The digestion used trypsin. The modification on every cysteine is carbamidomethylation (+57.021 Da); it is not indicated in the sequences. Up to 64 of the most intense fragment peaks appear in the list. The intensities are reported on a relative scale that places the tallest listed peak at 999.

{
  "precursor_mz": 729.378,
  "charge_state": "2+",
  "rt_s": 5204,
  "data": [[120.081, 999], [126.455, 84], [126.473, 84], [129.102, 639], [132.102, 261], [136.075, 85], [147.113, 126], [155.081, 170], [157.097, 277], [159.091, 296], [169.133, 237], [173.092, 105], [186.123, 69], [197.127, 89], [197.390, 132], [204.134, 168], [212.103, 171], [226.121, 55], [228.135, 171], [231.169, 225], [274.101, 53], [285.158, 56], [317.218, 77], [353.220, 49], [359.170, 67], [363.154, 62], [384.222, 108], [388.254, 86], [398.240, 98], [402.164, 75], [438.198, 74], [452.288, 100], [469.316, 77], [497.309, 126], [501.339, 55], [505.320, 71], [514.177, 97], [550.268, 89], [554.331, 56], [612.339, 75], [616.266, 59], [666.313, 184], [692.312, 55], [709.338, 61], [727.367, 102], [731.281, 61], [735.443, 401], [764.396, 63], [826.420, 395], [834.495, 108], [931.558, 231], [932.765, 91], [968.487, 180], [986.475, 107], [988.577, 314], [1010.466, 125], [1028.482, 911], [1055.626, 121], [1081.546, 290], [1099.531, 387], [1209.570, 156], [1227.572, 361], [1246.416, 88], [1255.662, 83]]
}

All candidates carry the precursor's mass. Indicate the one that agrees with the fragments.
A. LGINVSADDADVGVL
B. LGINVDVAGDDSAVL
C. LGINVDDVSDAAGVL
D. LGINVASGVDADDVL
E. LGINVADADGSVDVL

C, namely LGINVDDVSDAAGVL. Matched ions (b and y): 5 for A, 6 for B, 10 for C, 5 for D and 5 for E.

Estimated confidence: 0.99
Peak identities: y1 = 132.102 | int AGV = 228.135 | y2 = 231.169 | int SDA = 274.101 | int GIN = 285.158 | int GINV = 384.222 | b4 = 398.240 | a5 = 469.316 | b5 = 497.309 | b6 = 612.339 | b7-H2O = 709.338 | b7 = 727.367 | b8 = 826.420 | b10-H2O = 1010.466 | b10 = 1028.482 | b11 = 1099.531 | b13-H2O = 1209.570 | b13 = 1227.572